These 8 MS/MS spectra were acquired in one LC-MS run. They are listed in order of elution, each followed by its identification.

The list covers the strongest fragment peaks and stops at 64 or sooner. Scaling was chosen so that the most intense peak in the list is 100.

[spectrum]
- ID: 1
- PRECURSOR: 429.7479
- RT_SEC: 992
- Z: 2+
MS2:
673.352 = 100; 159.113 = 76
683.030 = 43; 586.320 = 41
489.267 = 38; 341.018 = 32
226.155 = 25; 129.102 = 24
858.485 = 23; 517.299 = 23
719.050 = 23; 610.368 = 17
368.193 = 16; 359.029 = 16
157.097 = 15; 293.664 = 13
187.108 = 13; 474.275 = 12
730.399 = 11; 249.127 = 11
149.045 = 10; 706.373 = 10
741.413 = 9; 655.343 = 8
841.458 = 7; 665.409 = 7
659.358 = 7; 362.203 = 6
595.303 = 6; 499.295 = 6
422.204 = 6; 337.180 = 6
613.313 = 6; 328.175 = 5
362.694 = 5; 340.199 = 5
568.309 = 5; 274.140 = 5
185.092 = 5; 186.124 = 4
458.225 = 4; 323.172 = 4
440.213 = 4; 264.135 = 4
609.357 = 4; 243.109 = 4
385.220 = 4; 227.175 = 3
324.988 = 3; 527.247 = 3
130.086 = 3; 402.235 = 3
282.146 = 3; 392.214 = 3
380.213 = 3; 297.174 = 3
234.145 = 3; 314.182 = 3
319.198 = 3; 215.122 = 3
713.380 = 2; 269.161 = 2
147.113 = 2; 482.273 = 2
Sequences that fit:
- KAANPKMV, 90%
Calculated mass: 857.4793 Da | Precursor mass error: +2.3 ppm | Share of listed intensity explained: 16% | Order not fixed by the main ion series: A3-N4
Ions assigned: 249.13 = y2 | 297.17 = b6-NH3²⁺ | 362.20 = b7-H2O²⁺ | 362.69 = b7-NH3²⁺ | 368.19 = b4-NH3 | 385.22 = b4 | 474.28 = y4 | 482.27 = b5 | 610.37 = b6 | 659.36 = y6 | 730.40 = y7 | 741.41 = b7 | 858.49 = prec

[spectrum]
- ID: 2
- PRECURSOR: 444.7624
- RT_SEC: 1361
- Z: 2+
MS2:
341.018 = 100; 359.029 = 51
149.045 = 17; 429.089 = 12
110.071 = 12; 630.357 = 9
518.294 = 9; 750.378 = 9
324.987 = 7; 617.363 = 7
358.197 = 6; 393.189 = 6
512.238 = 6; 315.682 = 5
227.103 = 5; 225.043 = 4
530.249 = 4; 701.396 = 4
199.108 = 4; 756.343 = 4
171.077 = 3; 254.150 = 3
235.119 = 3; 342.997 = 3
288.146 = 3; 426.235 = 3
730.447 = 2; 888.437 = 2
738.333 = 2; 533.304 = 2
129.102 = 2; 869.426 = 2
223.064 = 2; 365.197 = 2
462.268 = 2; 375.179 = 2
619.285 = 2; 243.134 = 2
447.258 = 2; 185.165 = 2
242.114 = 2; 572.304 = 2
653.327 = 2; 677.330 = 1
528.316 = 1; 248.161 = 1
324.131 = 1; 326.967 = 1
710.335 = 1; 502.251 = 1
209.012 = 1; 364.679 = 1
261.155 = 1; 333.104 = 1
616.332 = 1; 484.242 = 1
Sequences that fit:
- GTLVAAQTK, 85%
- GTLVANSKV, 5%
More than one peptide fits the precursor and some of the fragments.
Calculated mass: 887.5076 Da | Precursor mass error: +2.9 ppm | Share of listed intensity explained: 8% | Order not fixed by the main ion series: G1-T2, A6-Q7, T8-K9
Ions assigned (first sequence): 129.10 = y1-H2O | 248.16 = y2 | 254.15 = b3-H2O | 447.26 = y4 | 518.29 = y5 | 617.36 = y6 | 730.45 = y7

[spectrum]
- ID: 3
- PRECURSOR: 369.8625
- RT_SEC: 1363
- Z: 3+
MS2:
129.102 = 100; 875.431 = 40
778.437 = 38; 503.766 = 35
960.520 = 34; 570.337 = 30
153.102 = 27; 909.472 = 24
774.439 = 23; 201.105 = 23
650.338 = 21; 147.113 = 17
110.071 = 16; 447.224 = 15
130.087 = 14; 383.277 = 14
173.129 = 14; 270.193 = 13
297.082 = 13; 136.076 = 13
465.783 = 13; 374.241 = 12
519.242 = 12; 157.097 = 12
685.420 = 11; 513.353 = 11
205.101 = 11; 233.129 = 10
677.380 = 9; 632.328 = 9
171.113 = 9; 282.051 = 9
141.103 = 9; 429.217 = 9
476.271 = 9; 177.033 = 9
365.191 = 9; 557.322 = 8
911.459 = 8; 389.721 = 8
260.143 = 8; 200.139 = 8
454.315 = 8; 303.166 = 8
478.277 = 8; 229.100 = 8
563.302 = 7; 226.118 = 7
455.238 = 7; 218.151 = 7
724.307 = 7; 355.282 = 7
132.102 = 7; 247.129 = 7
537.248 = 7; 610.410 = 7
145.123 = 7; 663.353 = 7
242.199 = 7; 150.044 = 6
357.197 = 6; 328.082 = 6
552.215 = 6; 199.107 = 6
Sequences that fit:
- TPMKSSKTDL, 99%
Calculated mass: 1106.5642 Da | Precursor mass error: +1.4 ppm | Share of listed intensity explained: 23% | Order not fixed by the main ion series: K7-T8
Ions assigned: 132.10 = y1 | 171.11 = a2 | 199.11 = b2 | 247.13 = y2 | 303.17 = int KSS | 357.20 = int PMK | 389.72 = y7²⁺ | 455.24 = y8²⁺ | 476.27 = y4 | 503.77 = y9²⁺ | 563.30 = y5 | 632.33 = y6-H2O | 650.34 = y6 | 778.44 = y7 | 909.47 = y8

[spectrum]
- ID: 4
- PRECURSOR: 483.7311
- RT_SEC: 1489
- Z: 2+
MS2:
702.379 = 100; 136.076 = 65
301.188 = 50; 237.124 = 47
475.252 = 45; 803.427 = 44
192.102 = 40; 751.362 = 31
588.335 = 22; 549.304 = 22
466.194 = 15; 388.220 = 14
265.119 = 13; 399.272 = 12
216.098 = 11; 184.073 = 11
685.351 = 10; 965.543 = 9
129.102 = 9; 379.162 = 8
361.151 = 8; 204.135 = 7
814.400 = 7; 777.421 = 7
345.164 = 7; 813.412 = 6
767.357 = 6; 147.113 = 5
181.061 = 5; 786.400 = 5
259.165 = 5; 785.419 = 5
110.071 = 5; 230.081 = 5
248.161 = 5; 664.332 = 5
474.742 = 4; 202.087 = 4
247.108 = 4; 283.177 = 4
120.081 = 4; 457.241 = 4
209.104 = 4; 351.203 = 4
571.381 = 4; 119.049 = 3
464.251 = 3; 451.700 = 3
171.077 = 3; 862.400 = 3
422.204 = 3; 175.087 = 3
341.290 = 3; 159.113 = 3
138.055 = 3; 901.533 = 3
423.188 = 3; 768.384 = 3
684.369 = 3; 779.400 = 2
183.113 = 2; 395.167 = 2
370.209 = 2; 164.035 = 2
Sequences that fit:
- SQSDPTFGK, 90%
Calculated mass: 965.4454 Da | Precursor mass error: +2.3 ppm | Share of listed intensity explained: 13% | Order not fixed by the main ion series: S1-Q2, P5-T6
Ions assigned: 120.08 = F immonium | 129.10 = y1-H2O | 147.11 = y1 | 204.14 = y2 | 216.10 = b2 | 351.20 = y3 | 549.30 = y5 | 664.33 = y6 | 751.36 = y7 | 862.40 = y8-NH3

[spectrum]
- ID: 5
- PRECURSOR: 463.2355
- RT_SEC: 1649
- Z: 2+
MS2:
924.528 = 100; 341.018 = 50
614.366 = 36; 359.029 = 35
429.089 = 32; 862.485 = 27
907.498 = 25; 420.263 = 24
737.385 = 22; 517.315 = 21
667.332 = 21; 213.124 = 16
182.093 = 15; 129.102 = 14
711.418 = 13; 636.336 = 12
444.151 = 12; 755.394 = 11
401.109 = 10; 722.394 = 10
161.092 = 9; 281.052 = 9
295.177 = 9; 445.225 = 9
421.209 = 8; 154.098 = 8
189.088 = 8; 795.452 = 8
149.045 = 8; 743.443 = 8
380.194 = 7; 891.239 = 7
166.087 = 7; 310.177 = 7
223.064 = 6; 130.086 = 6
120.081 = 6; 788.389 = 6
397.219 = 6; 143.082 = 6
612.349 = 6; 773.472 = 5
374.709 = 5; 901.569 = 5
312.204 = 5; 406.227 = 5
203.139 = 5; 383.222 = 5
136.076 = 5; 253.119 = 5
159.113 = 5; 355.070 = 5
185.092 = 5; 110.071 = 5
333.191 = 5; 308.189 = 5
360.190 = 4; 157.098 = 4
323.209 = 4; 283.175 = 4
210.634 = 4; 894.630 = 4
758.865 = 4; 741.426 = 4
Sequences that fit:
- TSTSKPASF, 90%
Calculated mass: 924.4553 Da | Precursor mass error: +1.3 ppm | Share of listed intensity explained: 11% | Order not fixed by the main ion series: T1-S2, S4-K5, P6-A7
Ions assigned: 120.08 = F immonium | 161.09 = a2 | 166.09 = y1 | 189.09 = b2 | 253.12 = y2 | 360.19 = y7-H2O²⁺ | 421.21 = y4 | 636.34 = y6 | 737.39 = y7
Likely interfering peptide: KPPPPPPPP/2 at m/z 462.27, with 213.12 = y2 | 310.18 = y3 | 323.21 = b3 | 420.26 = b4 | 517.32 = b5 | 614.37 = b6 | 711.42 = b7

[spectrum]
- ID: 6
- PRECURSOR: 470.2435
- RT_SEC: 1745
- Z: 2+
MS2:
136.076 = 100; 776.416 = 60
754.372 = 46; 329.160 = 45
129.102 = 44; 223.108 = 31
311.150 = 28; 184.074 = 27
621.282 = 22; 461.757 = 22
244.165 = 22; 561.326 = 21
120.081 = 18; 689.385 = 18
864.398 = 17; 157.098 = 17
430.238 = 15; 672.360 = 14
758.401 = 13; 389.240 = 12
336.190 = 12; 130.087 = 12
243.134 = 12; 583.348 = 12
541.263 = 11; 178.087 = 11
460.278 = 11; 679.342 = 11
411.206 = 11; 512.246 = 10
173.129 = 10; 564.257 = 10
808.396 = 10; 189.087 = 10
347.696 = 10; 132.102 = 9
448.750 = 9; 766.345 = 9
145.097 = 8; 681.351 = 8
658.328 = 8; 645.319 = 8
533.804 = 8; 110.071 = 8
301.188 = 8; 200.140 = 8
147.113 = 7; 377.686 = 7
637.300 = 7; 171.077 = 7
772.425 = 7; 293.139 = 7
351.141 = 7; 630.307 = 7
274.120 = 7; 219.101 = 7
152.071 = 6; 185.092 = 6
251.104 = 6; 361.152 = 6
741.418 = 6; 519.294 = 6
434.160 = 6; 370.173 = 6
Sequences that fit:
- YSQTAKEL, 99%
Calculated mass: 938.4709 Da | Precursor mass error: +1.6 ppm | Share of listed intensity explained: 36% | Order not fixed by the main ion series: none
Ions assigned: 132.10 = y1 | 136.08 = Y immonium | 223.11 = a2 | 243.13 = y2-H2O | 251.10 = b2 | 301.19 = int TAK | 336.19 = y6-H2O²⁺ | 361.15 = b3-H2O | 389.24 = y3 | 460.28 = y4 | 561.33 = y5 | 672.36 = y6-NH3 | 679.34 = b6 | 689.39 = y6 | 758.40 = y7-H2O | 776.42 = y7

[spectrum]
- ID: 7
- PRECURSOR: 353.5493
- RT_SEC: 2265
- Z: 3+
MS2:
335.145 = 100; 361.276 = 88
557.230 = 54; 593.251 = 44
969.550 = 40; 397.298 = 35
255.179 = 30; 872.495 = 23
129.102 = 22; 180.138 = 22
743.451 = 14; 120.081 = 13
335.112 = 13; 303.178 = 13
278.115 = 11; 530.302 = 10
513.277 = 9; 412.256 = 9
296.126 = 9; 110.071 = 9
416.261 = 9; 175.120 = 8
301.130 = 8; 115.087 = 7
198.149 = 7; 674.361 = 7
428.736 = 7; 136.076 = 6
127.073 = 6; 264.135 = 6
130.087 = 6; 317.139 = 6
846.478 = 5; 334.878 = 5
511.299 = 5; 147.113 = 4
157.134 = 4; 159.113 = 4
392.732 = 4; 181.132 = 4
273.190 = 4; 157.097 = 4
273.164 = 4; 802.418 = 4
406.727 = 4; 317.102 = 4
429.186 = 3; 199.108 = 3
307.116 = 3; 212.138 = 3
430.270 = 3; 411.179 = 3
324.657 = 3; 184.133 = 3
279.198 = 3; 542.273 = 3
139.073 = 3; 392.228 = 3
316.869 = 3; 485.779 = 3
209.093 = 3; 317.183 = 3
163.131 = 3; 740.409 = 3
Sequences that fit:
- KTISVNIQR, 90%
Calculated mass: 1057.6244 Da | Precursor mass error: +1.6 ppm | Share of listed intensity explained: 8% | Order not fixed by the main ion series: K1-S4
Ions assigned: 175.12 = y1 | 212.14 = b2-H2O | 303.18 = y2 | 412.26 = b4-H2O | 416.26 = y3 | 430.27 = b4 | 513.28 = y4-NH3 | 530.30 = y4

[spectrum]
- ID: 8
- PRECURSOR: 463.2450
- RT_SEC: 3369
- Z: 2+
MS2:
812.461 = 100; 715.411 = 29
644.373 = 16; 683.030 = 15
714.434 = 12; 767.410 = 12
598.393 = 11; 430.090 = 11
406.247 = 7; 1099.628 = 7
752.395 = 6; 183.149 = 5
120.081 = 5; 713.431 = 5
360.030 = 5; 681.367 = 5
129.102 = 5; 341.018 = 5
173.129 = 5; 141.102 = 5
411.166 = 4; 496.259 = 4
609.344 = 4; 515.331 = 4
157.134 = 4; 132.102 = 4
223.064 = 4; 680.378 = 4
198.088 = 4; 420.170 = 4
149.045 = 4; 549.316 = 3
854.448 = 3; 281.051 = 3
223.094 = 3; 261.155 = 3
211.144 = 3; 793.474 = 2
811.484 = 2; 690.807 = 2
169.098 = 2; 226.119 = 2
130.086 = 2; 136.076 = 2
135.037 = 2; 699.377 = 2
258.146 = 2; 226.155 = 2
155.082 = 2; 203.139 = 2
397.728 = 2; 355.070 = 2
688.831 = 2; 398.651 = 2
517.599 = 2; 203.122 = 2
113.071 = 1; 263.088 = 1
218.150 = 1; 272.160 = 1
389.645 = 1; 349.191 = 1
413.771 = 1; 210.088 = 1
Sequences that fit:
- ASSALFMAK, 90%
Calculated mass: 924.4739 Da | Precursor mass error: +1.7 ppm | Share of listed intensity explained: 11% | Order not fixed by the main ion series: A8-K9
Ions assigned: 120.08 = F immonium | 129.10 = y1-H2O | 130.09 = y1-NH3 | 218.15 = y2 | 349.19 = y3 | 496.26 = y4 | 609.34 = y5 | 680.38 = y6 | 767.41 = y7 | 854.45 = y8
Likely interfering peptide: IPAEGRVAL/2 at m/z 463.28, with 132.10 = y1 | 203.14 = y2 | 211.14 = b2 | 515.33 = y5 | 644.37 = y6 | 715.41 = y7 | 812.46 = y8

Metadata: The material is from Homo sapiens. Experimental condition: material: primary tumor tissue (colon); clinical group: gastrointestinal stromal tumor; extract: HLA class I peptides (W6/32 immunoprecipitation). Protease digestion: not performed. Data were collected on Orbitrap Ascend.